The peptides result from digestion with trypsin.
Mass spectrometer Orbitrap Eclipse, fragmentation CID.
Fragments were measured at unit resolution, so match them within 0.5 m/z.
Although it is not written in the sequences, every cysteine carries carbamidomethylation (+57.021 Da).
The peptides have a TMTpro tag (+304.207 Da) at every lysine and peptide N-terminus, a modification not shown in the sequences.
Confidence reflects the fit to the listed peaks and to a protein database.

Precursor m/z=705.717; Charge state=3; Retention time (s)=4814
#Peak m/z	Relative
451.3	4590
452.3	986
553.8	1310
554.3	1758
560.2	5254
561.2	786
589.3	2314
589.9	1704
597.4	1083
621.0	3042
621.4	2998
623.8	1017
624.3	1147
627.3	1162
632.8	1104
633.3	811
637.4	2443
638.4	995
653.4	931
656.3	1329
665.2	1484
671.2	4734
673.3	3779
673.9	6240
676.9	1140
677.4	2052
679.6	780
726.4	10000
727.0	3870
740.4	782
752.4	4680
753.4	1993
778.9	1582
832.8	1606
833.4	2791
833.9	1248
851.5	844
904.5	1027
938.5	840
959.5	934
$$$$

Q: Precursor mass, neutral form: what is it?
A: Multiplying (m/z − 1.00728) by 3 gives a neutral mass of 2114.129 Da.

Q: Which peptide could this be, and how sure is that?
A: GTVDPGQFASVDWK
Confidence: 0.99

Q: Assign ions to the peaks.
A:
451.3 y1
452.3 y1 iso1
553.8 b8^2
589.3 b9^2
632.8 b10^2
637.4 y2
638.4 y2 iso1
671.2 y9^2
673.3 b11-H2O^2
677.4 b4
752.4 y3
753.4 y3 iso1
832.8 b13^2
851.5 y4
938.5 y5
959.5 b7

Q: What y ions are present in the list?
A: y1, y2, y3, y4, y5 and y9.

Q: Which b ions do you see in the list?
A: b4, b7, b8, b9, b10 and b13.

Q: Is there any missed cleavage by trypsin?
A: Missed cleavages: none.